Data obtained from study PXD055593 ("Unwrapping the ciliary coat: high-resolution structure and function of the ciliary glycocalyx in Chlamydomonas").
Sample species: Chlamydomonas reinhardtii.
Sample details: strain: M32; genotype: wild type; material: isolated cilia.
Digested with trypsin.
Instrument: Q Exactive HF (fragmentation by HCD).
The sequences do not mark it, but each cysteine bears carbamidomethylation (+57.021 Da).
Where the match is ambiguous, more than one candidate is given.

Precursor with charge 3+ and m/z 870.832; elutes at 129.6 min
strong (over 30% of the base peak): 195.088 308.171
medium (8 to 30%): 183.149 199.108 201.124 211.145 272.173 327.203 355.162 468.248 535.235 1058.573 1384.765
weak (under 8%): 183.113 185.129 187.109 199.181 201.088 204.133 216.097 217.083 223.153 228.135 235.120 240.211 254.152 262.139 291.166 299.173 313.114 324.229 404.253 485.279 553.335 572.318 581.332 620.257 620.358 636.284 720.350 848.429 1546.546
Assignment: GHLLSVANLALHPTKPILVTASDDK (90%)
Formula: C117H196N32O35
Backbone bonds with an ion: 8 of 24
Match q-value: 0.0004
Neutral mass: 2609.474 Da
Order taken from the database: G1-H2, L4-H12, P13-K15, P16-I17, L18-V19, A21-D23, D24-K25
Interpreted peaks:
- 195.088: b2
- 308.171: b3
- 211.145: internal PI
- 535.235: y5
- 327.203: internal PTK
- 1384.765: y13
- 201.124: internal LS
- 183.149: internal PI-28
- 199.108: internal PT
- 1058.573: y10
- 262.139: y2
- 636.284: y6
- 183.113: internal LS-18
- 185.129: internal LA
- 324.229: internal PIL
- 187.109: internal SV
- 299.173: internal ANL
- 848.429: y8
- 228.135: internal NL
- 235.120: internal HP